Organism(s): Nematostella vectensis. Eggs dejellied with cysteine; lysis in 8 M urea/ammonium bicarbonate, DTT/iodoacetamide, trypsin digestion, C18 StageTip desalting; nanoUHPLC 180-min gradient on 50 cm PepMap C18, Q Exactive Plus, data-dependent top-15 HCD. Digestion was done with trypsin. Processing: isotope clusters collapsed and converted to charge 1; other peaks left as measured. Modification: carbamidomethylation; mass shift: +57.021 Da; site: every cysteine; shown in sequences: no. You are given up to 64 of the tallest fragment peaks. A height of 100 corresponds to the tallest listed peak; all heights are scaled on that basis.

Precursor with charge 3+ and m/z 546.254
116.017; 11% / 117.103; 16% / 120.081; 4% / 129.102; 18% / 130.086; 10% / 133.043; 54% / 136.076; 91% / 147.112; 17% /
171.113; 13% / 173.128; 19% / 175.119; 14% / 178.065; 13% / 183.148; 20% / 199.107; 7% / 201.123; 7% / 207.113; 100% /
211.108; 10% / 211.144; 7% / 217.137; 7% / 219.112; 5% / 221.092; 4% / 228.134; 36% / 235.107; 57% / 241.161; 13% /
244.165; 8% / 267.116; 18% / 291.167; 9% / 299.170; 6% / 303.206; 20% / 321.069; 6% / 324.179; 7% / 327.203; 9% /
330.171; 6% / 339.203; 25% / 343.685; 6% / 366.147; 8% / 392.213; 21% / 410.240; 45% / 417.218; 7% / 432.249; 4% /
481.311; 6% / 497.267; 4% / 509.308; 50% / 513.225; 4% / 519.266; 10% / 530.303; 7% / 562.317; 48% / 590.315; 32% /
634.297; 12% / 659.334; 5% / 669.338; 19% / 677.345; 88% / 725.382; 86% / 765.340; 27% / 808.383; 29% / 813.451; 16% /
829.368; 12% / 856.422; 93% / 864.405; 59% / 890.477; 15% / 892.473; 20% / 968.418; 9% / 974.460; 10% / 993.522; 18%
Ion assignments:
| m/z | ion |
|---|---|
| 677.35 | y(7)+ |
| 133.04 | Imm-C(cam) |
| 509.31 | b(5)+ |
| 410.24 | b(4)+ |
| 590.32 | y(6)+ |
| 808.38 | y(8)+ |
| 339.20 | b(3)+ |
| 303.21 | y(3)+ |
| 183.15 | a(2)+ |
| 669.34 | b(6)+ |
| 129.10 | y(1)-H2O+ |
| 147.11 | y(1)+ |
| 829.37 | b(7)+ |
| 130.09 | y(1)-NH3+ |
| 968.42 | y(9)+ |
| 211.14 | b(2)+ |
| 330.17 | y(7)-H2O++ |
| 299.17 | internal-QAV |
| 481.31 | a(5)+ |
| 659.33 | y(7)-H2O+ |
| 432.25 | y(4)+ |
Proposed peptide: PIQAVCCMSGTEGVK
Probability correct: 99%
Modified residues: only the fixed ones
Chemical formula: C66H113N19O23S3
Calculated monoisotopic mass: 1635.7419 Da
Intensity explained: 34%
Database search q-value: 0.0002
Source protein: Superoxide dismutase [Cu-Zn] (NEMVEDRAFT_v1g165732, A7S2P2)
Taxon: Nematostella vectensis
Precursor neutral mass: 1635.740 Da
Order not fixed by the main ion series: P1-I2, G10-T11, G13-V14